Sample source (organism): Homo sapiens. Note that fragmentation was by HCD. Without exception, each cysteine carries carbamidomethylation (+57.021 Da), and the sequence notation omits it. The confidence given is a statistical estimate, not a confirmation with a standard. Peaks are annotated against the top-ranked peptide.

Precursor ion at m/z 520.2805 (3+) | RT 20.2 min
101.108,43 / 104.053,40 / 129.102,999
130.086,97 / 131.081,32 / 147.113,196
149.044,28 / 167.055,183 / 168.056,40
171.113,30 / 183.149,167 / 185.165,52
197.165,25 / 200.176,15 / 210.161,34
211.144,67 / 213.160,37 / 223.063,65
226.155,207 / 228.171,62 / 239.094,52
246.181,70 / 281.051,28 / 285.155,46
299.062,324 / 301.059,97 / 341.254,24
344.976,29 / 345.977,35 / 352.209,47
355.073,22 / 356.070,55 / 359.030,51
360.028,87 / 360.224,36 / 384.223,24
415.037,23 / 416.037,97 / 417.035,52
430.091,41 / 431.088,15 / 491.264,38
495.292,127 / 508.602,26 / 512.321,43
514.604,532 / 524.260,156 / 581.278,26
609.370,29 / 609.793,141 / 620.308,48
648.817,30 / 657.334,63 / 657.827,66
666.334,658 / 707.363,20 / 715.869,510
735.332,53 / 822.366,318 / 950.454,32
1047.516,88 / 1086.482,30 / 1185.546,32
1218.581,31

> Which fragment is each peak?
101.108 = a(1), 104.053 = immonium M, 129.102 = y(1)-H2O, 130.086 = y(1)-NH3, 147.113 = y(1), 171.113 = int. LG, 185.165 = int. VL-CO, 200.176 = a(2), 210.161 = b(2)-H2O, 211.144 = b(2)-NH3, 213.160 = int. VL, 226.155 = int. PK, 228.171 = b(2), 246.181 = y(2), 285.155 = int. LGN, 341.254 = b(3), 360.224 = y(3), 384.223 = int. VLGN, 491.264 = y(4), 495.292 = b(5)-NH3, 512.321 = b(5), 514.604 = precursor-NH3+++, 524.260 = y(9)++, 581.278 = y(10)++, 609.370 = b(6), 609.793 = y(11)++, 620.308 = y(5), 648.817 = b(12)-NH3++, 657.334 = b(12)++, 657.827 = y(12)-NH3++, 666.334 = y(12)++, 707.363 = y(13)-NH3++, 715.869 = y(13)++, 735.332 = y(6), 822.366 = y(7), 950.454 = y(8), 1047.516 = y(9), 1218.581 = y(11)

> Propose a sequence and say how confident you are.
KVLGNPKSDEMNVK
Match probability: 99%
Also possible: nothing close

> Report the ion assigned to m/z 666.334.
Peak m/z 666.334 -> y(12)++: the last 12 residues (LGNPKSDEMNVK), charge 2+.

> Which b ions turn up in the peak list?
b2, b3, b5, b6 and b12.

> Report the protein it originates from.
Myosin light polypeptide 6 (MYL6, P60660), residues 50 to 63.

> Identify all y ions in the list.
y1, y2, y3, y4, y5, y6, y7, y8, y9, y10, y11, y12 and y13.